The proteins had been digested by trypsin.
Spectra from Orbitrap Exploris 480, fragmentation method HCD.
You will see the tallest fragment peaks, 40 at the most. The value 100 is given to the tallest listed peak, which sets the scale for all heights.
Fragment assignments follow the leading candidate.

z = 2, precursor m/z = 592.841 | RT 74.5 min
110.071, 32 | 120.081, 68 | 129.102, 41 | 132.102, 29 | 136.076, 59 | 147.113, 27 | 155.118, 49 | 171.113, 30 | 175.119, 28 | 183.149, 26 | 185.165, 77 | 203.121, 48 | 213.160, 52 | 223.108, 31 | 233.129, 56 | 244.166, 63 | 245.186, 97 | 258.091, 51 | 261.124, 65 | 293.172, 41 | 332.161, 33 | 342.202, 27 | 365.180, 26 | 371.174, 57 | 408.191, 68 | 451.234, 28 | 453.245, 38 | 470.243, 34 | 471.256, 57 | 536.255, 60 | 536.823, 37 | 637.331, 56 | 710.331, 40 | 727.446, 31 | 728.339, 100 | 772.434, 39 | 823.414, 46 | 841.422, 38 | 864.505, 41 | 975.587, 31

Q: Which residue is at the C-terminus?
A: Leucine or isoleucine, written L/I.

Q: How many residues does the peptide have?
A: 11 residues.

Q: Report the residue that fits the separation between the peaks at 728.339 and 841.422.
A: That is a gap of 113.083, so it matches leucine or isoleucine (L/I) (residue mass 113.084).

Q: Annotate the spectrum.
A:
132.102 y1
245.186 y2
471.256 b5
728.339 b7
841.422 b8
453.245 b5-H2O
710.331 b7-H2O
823.414 b8-H2O
371.174 PC(cam)I internal
470.243 PC(cam)IV internal

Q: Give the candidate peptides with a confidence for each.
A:
1. QLASAPC(cam)IVLL: confident, 99%

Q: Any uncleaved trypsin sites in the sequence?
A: No site was missed.

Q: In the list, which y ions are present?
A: y1 and y2.

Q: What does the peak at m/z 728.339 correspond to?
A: The peak at m/z 728.339 is assigned to b7, which represents the first 7 residues (QLASAPC), charge 1+.

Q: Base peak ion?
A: m/z 728.339 = b7; the first 7 residues (QLASAPC), charge 1+.